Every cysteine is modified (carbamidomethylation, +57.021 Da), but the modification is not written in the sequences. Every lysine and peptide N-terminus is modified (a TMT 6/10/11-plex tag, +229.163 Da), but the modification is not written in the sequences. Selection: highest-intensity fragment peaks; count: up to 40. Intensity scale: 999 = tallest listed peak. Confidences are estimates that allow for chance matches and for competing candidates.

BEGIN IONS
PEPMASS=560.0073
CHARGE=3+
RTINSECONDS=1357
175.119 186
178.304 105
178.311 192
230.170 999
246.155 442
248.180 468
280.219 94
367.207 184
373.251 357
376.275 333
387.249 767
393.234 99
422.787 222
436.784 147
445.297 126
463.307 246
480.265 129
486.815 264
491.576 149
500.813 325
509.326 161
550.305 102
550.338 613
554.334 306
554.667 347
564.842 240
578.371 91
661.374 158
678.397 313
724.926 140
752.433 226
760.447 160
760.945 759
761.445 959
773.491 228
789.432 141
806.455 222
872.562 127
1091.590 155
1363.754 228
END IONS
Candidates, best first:
1. KGEVQQSSK | high
Modifications: only the fixed ones | Calculated monoisotopic mass: 1677.0030 Da | Precursor error: -1.7 ppm | Taxon: Mus musculus | Measured neutral mass: 1677.000 Da | Order not shown by the fragments: G2-E3
Assigned peaks: 230.170 = intact tag, 376.275 = y1, 387.249 = b3^2, 436.784 = b4^2, 445.297 = y2-H2O, 463.307 = y2, 500.813 = b5^2, 550.338 = y3, 554.334 = parent-NH3^3, 554.667 = parent-NH3^3 M+1, 564.842 = b6^2, 661.374 = y4-NH3, 678.397 = y4, 773.491 = b3, 789.432 = y5-NH3, 806.455 = y5, 872.562 = b4, 1091.590 = y8

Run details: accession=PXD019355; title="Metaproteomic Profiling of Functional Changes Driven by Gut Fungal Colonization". This one is from Mus musculus. Jejunal tissue lysed by bead-beating, trypsin digested, TMT 6-plex labelled, C18 nanoLC 120 min gradient, Orbitrap Fusion Lumos with MS2 and MS3 (SPS) acquisition. Sample details: material: jejunal tissue. The enzyme used for digestion was trypsin. Acquired on Orbitrap Fusion Lumos with HCD.